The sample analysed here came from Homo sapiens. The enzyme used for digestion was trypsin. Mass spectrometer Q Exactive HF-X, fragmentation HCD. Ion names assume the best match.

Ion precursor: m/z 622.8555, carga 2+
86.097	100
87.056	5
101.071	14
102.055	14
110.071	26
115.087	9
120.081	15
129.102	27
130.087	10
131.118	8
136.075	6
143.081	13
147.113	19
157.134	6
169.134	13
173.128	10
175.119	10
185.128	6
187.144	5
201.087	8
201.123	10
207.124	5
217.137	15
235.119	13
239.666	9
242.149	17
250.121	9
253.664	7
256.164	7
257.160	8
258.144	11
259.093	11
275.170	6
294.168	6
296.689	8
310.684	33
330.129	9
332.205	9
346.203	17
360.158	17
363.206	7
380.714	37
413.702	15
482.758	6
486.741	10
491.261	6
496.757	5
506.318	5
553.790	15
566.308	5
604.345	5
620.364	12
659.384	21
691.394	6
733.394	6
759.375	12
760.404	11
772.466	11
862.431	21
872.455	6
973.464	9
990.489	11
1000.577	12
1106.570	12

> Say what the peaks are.
y1 +R at 175.119; y6 at 659.384; y7 +L at 772.466; y9 +DL at 1000.577; y10++ +M at 566.308; b3 +LMD at 360.158; a2 at 217.137; L/I immonium at 86.097; E immonium at 102.055

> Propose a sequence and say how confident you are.
LMDLLGEGLKR (confidence 0.99)
Probably co-isolated: AALQEELQLCK/2 at m/z 623.33, with b2 at 143.081; y1 at 147.113; y2 at 250.121; b3 at 256.164; y3 at 363.206; y4 at 491.261; y5 at 604.345; y6 at 733.394; y7 at 862.431; y8 at 990.489